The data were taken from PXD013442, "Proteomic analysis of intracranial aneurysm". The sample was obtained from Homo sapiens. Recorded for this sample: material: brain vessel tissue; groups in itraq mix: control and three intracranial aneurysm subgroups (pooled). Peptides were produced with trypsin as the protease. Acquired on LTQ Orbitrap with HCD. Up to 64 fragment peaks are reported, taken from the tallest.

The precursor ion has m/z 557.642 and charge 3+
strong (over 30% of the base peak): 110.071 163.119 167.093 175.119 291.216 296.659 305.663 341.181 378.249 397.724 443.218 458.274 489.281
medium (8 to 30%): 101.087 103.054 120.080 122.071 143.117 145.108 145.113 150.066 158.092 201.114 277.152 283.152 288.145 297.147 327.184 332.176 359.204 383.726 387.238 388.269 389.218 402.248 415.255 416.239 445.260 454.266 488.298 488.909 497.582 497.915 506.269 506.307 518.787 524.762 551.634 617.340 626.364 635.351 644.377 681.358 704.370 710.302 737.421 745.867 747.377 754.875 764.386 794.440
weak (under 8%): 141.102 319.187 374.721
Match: [+144.1021]-RDH[+57.0215]ALLEEQSK[+144.1021], 75%
Peak assignments: 110.07 Imm-H, 291.22 y1, 296.66 b3-H2O++, 297.15 b3-NH3++, 305.66 b3++, 332.18 b4-H2O++, 341.18 b4++, 378.25 y2, 397.72 b5++, 416.24 b2, 445.26 b6-H2O++, 454.27 b6++, 488.30 y3-H2O, 489.28 y3-NH3, 506.31 y3, 518.79 b7++, 551.63 precursor-H2O+++, 617.34 y4-H2O, 635.35 y4, 681.36 b4, 764.39 y5, 794.44 b5